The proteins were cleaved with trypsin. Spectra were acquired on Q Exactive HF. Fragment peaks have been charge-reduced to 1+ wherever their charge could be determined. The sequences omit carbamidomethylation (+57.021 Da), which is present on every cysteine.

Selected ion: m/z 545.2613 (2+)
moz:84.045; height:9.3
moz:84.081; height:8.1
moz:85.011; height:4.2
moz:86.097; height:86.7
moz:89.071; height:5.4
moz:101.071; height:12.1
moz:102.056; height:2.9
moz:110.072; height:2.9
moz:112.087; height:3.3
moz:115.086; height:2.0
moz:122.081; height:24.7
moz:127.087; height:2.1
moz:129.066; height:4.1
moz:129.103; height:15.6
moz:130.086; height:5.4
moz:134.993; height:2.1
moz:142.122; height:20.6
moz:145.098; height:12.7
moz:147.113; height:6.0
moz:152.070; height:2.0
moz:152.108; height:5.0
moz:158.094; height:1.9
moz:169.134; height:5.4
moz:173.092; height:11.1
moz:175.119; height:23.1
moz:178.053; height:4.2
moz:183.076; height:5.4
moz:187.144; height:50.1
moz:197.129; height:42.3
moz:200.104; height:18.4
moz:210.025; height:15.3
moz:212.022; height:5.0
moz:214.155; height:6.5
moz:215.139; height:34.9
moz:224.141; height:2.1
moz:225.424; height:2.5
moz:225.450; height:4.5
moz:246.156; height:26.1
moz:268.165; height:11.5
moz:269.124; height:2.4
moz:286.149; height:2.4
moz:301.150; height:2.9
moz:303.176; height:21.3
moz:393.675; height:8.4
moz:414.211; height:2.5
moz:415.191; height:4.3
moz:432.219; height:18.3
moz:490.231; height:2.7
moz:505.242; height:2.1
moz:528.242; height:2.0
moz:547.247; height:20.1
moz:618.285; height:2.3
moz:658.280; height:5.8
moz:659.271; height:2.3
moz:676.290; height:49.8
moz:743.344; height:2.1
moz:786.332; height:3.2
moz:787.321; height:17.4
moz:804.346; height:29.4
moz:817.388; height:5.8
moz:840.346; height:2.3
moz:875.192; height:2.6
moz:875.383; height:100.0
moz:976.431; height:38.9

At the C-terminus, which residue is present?
The residue is arginine (R).

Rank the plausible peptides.
- ITAQEDEQR (almost certain)

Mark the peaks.
84.045: immonium E-H2O, 86.097: immonium L/I, 101.071: immonium Q, 102.056: immonium E, 112.087: immonium R-NH3, 145.098: internal TA-CO, 158.094: y1-NH3, 173.092: internal TA, 175.119: y1, 187.144: a2, 197.129: b2-H2O, 200.104: internal AQ, 215.139: b2, 268.165: b3-H2O, 286.149: y2-NH3, 301.150: internal TAQ, 303.176: y2, 393.675: y6-H2O++, 414.211: y3-H2O, 415.191: y3-NH3, 432.219: y3, 547.247: y4, 658.280: y5-H2O, 676.290: y5, 786.332: y6-H2O, 787.321: y6-NH3, 804.346: y6, 875.383: y7, 976.431: y8

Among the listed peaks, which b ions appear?
b2.